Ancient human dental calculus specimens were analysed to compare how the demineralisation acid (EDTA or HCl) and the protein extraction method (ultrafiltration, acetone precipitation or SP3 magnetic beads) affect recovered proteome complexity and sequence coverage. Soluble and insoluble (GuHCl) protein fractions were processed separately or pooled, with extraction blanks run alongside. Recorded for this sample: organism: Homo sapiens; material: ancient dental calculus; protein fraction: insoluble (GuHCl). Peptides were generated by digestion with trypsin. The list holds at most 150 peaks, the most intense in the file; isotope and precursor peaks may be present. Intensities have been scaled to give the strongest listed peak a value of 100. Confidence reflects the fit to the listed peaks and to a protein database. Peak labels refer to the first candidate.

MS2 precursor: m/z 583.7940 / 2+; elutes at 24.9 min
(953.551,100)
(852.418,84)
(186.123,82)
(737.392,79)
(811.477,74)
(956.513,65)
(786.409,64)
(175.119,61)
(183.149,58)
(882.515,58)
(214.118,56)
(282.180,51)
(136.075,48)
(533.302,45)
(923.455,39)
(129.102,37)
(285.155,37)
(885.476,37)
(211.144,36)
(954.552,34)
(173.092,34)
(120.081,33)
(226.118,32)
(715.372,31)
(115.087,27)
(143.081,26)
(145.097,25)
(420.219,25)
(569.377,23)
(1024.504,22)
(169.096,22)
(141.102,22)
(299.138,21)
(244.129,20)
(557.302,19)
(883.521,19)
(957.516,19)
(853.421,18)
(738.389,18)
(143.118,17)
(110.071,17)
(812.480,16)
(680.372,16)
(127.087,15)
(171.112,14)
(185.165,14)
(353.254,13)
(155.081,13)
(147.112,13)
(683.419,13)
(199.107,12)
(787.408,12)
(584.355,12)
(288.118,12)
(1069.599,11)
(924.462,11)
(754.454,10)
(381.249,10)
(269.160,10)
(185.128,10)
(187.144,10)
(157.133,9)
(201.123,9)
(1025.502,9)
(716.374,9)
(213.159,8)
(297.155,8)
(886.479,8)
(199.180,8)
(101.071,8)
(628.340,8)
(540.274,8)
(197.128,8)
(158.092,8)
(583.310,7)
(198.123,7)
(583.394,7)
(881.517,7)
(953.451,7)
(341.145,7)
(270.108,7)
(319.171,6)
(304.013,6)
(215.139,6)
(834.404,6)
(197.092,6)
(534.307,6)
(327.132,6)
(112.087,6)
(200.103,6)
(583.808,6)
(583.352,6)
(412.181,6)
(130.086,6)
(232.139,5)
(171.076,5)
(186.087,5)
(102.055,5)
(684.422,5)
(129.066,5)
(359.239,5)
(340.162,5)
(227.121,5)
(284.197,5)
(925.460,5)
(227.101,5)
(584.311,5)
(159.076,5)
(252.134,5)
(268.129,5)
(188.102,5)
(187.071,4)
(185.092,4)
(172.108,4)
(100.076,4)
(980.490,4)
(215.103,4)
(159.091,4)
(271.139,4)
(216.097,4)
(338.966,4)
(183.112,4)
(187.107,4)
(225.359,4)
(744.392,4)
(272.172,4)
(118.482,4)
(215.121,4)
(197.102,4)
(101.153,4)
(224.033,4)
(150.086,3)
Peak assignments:
- imm. R-NH3, 112.087
- a2+, 115.087
- imm. F, 120.081
- b2+, 143.081
- y1-NH3+, 158.092
- y1+, 175.119
- b3-H2O+, 226.118
- b3-H2O+ iso1, 227.121
- y2+, 232.139
- b3+, 244.129
- internal TAD-H2O, 270.108
- internal TAD, 288.118
- b4-H2O+, 297.155
- y3+, 319.171
- b5-H2O+, 412.181
- y4+, 420.219
- y5+, 533.302
- y5+ iso1, 534.307
- y6+, 680.372
- y7+, 737.392
- y7+ iso1, 738.389
- y8-H2O+, 834.404
- y8+, 852.418
- y8+ iso1, 853.421
- y9+, 923.455
- y9+ iso1, 924.462
- y9+ iso2, 925.460
- y10+, 1024.504
- y10+ iso1, 1025.502
Peptide call: AATADGFLTSGR
Estimated confidence: firm, 99%
Formula: C49H79N15O18
Intensity explained: 28%
Backbone bonds with an ion: 10 of 11
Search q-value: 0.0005
Residues whose order the peaks leave open: none